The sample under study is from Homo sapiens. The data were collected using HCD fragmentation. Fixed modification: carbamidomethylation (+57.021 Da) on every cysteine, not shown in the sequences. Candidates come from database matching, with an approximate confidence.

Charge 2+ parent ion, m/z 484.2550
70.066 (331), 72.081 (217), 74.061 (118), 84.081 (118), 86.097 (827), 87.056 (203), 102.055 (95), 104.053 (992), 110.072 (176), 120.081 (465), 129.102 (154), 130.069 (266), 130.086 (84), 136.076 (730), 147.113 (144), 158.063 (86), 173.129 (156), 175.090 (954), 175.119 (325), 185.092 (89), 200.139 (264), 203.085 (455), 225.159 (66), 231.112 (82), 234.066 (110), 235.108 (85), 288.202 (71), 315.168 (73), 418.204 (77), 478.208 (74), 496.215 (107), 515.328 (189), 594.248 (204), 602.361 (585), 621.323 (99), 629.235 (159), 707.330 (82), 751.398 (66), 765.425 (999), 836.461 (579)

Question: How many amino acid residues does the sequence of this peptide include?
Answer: 8 residues long.

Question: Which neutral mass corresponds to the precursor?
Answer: By the relation M = (m/z − 1.00728) × 2, M is 966.495 Da.

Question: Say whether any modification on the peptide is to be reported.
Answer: Negative.

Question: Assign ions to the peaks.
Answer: {"175.119": "y1+ +R", "288.202": "y2+ +L", "515.328": "y4+ +NL", "602.361": "y5+ +S", "765.425": "y6+ +Y", "836.461": "y7+ +A", "203.085": "b2+ +MA", "175.090": "a2+", "235.108": "AY internal", "315.168": "SNL internal", "86.097": "Imm-L/I", "87.056": "Imm-N", "104.053": "Imm-M", "136.076": "Imm-Y"}

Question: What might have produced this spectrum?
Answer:
1. MAYSNLLR, probability 99%

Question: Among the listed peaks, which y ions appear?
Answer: y1, y2, y4, y5, y6 and y7.

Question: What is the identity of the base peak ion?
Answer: The ion at m/z 765.425 is y6+, corresponding to the last 6 residues (YSNLLR), charge 1+.

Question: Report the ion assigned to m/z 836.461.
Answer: For m/z 836.461, the assignment is y7+: the last 7 residues (AYSNLLR), charge 1+.

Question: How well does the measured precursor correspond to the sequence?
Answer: Calculation gives m/z 484.2551, hence an error of -0.2 ppm.